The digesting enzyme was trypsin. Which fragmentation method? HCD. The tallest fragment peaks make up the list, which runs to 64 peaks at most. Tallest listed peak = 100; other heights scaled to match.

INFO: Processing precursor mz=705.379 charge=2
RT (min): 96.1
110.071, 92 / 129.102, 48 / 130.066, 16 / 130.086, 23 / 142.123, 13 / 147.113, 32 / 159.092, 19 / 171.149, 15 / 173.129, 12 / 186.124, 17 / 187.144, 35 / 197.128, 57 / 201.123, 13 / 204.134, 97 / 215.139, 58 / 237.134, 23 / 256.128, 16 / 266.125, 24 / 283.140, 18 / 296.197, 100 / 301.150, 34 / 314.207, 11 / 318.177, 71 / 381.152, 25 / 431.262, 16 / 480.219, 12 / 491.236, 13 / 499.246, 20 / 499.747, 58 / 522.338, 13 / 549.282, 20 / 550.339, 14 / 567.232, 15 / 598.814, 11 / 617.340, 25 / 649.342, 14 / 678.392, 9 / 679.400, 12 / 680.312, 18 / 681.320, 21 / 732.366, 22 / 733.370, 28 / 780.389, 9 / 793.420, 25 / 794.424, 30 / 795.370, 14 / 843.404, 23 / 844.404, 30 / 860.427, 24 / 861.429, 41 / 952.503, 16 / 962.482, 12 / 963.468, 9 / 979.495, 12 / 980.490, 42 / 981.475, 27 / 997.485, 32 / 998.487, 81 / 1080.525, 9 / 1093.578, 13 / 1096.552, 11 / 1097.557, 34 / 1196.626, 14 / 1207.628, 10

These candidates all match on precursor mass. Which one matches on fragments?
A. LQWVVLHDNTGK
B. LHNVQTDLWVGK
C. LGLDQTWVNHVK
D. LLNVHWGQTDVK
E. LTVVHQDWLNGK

Choice E, LTVVHQDWLNGK. Match counts for b and y ions: 2 for A, 2 for B, 1 for C, 1 for D and 16 for E.

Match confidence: 0.99
Annotation:
ion	m/z
immonium H	110.071
y1-H2O	129.102
y1-NH3	130.086
y1	147.113
immonium W	159.092
int. TV-CO	173.129
y2-H2O	186.124
a2	187.144
b2-H2O	197.128
int. TV	201.123
y2	204.134
b2	215.139
int. VH	237.134
int. HQ	266.125
b3-H2O	296.197
y3-NH3	301.150
b3	314.207
y3	318.177
int. HQD	381.152
y4	431.262
int. VHQD	480.219
y8++	499.246
a5	522.338
b5	550.339
int. HQDW	567.232
y5	617.340
b6	678.392
y6	732.366
b7	793.420
y7-NH3	843.404
y7	860.427
b8-NH3	962.482
b8	979.495
y8	997.485
y9	1096.552